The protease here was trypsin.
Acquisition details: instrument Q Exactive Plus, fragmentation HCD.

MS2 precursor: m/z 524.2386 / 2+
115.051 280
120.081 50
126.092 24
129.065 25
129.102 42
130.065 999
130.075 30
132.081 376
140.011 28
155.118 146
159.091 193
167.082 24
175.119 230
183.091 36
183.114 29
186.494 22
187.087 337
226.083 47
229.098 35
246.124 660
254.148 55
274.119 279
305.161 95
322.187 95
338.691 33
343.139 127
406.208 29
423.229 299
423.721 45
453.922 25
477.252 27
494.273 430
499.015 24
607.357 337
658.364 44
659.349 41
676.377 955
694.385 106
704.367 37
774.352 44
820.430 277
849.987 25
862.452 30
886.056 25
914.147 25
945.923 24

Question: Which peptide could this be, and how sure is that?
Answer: SWS(ph)LATFR
Chance of being right: 99%
Could also be: none

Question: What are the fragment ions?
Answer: immonium F = 120.081, immonium W = 159.091, y1 = 175.119, a2 = 246.124, b2 = 274.119, y2-NH3 = 305.161, y2 = 322.187, y6-H3PO4++ = 338.691, b3-H3PO4 = 343.139, y3-NH3 = 406.208, y4 = 494.273, y5 = 607.357, y6-H3PO4 = 676.377, y6 = 774.352, y7-H3PO4 = 862.452

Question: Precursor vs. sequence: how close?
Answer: Compared with the calculated m/z (524.2366), the error amounts to +3.8 ppm.

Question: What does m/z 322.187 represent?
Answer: The ion at m/z 322.187 is y2, corresponding to the last 2 residues (FR), charge 1+.

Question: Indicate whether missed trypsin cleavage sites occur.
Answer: Zero.

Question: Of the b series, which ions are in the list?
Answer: b2.